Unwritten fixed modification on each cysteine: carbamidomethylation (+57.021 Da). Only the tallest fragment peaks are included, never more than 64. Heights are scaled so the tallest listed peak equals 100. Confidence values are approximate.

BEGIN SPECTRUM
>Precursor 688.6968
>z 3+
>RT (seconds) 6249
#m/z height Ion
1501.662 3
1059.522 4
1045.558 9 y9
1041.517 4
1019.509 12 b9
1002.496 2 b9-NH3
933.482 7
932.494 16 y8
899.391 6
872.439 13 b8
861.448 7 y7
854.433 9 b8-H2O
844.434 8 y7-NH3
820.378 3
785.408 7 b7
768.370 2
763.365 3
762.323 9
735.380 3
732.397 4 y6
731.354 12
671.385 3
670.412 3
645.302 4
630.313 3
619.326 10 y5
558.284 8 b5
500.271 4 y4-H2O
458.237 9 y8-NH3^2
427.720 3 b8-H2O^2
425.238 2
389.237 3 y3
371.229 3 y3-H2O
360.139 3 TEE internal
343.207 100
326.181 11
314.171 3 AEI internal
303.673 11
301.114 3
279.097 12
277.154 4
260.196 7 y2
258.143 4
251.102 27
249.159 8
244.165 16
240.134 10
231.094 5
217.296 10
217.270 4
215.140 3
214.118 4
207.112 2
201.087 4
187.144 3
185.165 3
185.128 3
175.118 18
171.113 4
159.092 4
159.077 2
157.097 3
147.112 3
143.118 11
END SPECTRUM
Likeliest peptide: KTQAEINSFLAELTEEKL [0.99]
Mass error: -4.9 ppm
Explained intensity: 28%
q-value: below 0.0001
Protein: Thioredoxin family protein (IGS65_008785, A0AAX1K1X4)
Protein's organism: Streptococcus mutans
Order not shown by the fragments: K1-E5, I6-N7, T14-E15, K17-L18

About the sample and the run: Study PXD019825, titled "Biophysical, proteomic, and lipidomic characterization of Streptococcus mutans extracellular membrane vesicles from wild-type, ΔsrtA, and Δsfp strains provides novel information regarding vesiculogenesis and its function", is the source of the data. The specimen is from Streptococcus mutans serotype C. The sample: material: cytoplasmic membrane; medium: Terleckyj defined medium; genotype: wild type. The sample was digested using trypsin. Data acquired on Q Exactive HF.